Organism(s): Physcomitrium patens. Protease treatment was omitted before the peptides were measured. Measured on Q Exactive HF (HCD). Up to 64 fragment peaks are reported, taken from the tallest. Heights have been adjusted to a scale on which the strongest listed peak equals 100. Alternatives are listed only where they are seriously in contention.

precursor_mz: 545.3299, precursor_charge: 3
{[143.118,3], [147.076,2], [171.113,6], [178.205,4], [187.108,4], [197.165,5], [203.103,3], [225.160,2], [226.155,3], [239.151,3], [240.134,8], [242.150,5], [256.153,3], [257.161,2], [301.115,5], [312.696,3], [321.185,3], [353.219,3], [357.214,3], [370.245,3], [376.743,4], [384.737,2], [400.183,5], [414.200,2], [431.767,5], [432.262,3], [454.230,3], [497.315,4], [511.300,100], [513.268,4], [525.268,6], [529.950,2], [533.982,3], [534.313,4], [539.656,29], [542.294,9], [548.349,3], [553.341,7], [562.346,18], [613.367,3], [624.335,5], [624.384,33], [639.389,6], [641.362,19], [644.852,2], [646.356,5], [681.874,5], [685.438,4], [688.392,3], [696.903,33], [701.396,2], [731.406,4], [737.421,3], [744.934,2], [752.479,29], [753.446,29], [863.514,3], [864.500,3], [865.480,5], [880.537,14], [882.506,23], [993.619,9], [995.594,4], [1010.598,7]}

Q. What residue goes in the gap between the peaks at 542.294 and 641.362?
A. A gap of 99.068 fits valine (V), residue mass 99.068.

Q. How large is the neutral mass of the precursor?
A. 1632.968 Da, which is the difference m/z − 1.00728 multiplied by 3.

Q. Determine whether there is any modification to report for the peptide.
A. None.

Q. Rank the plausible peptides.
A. KIDNAVLQKIPRAPA
Estimated confidence: high
Could also be: nothing close

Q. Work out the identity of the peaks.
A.
187.108	y2
511.300	y5
256.153	y5(2+)
624.384	y6
312.696	y6(2+)
752.479	y7
376.743	y7(2+)
880.537	y8
993.619	y9
497.315	y9(2+)
639.389	y12(2+)
696.903	y13(2+)
753.446	y14(2+)
357.214	b3
542.294	b5
641.362	b6
321.185	b6(2+)
882.506	b8
1010.598	b9
562.346	b10(2+)
240.134	y3-H2O
863.514	y8-NH3
432.262	y8-NH3(2+)
688.392	y13-NH3(2+)
744.934	y14-NH3(2+)
225.160	b2-NH3
454.230	b4-NH3
525.268	b5-NH3
624.335	b6-NH3
737.421	b7-NH3
864.500	b8-H2O
865.480	b8-NH3
553.341	b10-H2O(2+)
613.367	a6
539.656	precursor-NH3(3+)
143.118	AV-CO internal
171.113	AV internal
242.150	LQ internal
257.161	QK internal
301.115	DNA internal
370.245	LQK internal
400.183	DNAV internal
414.200	IDNA internal

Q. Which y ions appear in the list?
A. y2, y5, y6, y7, y8, y9, y12, y13 and y14.

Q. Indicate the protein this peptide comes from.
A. Reticulon-like protein (LOC112279908, A9TWT4), residues 221 to 235 (other genes whose proteins hold it: 1).

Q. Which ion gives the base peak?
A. m/z 511.300: y5, the last 5 residues (PRAPA), charge 1+.

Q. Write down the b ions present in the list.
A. b3, b5, b6, b8, b9 and b10.